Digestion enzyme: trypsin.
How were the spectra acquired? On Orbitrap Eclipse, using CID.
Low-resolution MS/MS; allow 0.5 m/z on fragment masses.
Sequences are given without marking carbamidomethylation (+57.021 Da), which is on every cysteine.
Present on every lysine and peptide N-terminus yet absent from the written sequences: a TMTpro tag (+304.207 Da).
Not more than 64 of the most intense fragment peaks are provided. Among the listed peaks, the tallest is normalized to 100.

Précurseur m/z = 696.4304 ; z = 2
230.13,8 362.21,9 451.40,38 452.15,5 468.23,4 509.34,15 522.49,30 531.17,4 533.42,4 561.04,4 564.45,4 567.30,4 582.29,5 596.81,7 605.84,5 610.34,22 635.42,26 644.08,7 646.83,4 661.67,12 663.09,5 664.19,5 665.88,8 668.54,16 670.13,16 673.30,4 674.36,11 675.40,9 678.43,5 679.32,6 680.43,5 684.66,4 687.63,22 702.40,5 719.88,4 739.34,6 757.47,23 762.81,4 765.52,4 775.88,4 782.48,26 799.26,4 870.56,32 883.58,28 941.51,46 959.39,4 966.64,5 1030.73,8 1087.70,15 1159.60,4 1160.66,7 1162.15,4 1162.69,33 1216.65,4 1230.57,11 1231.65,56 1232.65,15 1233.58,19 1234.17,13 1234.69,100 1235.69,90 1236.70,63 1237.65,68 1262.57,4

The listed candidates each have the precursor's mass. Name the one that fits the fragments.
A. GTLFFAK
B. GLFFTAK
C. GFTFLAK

Option C. Matching b and y ions: 6 for A, 6 for B and 12 for C.

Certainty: firm, 99%
Identified fragments: y1 (451.40) | y2 (522.49) | y3 (635.42) | y4 (782.48) | y5 (883.58) | y6 (1030.73) | b1 (362.21) | b2 (509.34) | b3 (610.34) | b4 (757.47) | b5 (870.56) | b6 (941.51) | y4-NH3 (765.52) | b4-H2O (739.34) | a3 (582.29) | precursor-H2O++ (687.63)